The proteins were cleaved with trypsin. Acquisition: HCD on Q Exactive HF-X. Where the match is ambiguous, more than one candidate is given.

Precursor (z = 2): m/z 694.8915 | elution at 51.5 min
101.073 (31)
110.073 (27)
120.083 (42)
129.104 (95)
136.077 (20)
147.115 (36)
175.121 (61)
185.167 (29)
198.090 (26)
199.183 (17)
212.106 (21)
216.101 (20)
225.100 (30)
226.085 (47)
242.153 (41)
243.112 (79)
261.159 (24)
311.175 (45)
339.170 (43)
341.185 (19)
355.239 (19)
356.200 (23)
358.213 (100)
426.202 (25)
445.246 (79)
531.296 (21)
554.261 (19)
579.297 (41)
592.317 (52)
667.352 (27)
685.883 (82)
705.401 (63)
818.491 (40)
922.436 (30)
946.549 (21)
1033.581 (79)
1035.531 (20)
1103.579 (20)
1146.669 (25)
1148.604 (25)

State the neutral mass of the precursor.
1387.768 Da, from (m/z − 1.00728) × 2.

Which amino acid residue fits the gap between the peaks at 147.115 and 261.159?
The step is 114.044; asparagine (N) has residue mass 114.043 and matches it.

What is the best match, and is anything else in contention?
QNISQIIFSPNK [0.99]

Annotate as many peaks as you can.
147.115  y1+
261.159  y2+
358.213  y3+
445.246  y4+
592.317  y5+
705.401  y6+
818.491  y7+
946.549  y8+
1033.581  y9+
1146.669  y10+
243.112  b2+
356.200  b3+
129.104  y1-H2O+
341.185  y3-NH3+
225.100  b2-H2O+
226.085  b2-NH3+
339.170  b3-NH3+
426.202  b4-NH3+
554.261  b5-NH3+
667.352  b6-NH3+
101.073  a1+
685.883  parent-H2O++
198.090  int. SQ-H2O
212.106  int. PN
216.101  int. SQ
120.083  Imm-F
Another precursor seems to contribute: IQLISTEGEFPR, 2+, precursor 695.38. Ions: y1+ 175.121, b2+ 242.153, b3+ 355.239, y8+ 922.436, y9+ 1035.531, y10+ 1148.604